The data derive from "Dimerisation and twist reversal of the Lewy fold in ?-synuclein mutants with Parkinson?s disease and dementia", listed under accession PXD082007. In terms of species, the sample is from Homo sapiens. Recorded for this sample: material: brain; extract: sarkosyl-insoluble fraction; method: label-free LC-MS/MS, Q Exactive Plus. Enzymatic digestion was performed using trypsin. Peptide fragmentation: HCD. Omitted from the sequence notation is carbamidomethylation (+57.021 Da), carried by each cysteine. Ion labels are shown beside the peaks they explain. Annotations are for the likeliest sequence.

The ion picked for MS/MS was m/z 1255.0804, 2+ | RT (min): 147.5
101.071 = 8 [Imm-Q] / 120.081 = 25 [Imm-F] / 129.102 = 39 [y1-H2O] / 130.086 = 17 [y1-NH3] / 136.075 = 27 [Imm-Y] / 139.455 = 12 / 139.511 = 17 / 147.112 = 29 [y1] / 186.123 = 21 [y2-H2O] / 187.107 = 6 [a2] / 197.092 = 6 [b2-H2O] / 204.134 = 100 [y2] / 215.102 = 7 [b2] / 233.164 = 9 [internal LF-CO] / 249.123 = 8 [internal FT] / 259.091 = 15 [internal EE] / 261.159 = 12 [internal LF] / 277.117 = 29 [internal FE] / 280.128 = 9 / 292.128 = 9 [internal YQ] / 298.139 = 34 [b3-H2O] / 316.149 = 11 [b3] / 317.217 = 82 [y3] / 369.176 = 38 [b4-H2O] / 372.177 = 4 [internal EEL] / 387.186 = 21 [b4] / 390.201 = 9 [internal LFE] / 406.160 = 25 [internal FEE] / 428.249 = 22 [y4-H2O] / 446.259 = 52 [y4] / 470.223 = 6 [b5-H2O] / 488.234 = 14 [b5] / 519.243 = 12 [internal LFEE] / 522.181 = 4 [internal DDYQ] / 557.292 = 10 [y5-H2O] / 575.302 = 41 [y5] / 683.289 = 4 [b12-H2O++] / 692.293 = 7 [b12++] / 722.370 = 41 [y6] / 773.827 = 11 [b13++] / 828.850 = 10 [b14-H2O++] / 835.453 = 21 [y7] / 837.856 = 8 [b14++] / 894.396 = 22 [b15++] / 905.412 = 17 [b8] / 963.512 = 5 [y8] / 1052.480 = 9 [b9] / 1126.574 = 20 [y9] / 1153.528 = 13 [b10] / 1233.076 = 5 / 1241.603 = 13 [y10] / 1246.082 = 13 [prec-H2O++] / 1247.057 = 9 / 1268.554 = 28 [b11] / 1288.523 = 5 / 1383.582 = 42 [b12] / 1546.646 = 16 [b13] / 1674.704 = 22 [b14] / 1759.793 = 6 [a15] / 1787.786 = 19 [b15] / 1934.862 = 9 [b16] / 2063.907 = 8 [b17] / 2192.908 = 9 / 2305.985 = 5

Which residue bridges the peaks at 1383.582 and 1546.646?
A difference of 163.064 is observed; it matches tyrosine (Y), residue mass 163.063.

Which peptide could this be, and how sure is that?
(ac)-ATTATCTRFTDDYQLFEELGK
ID confidence: 99%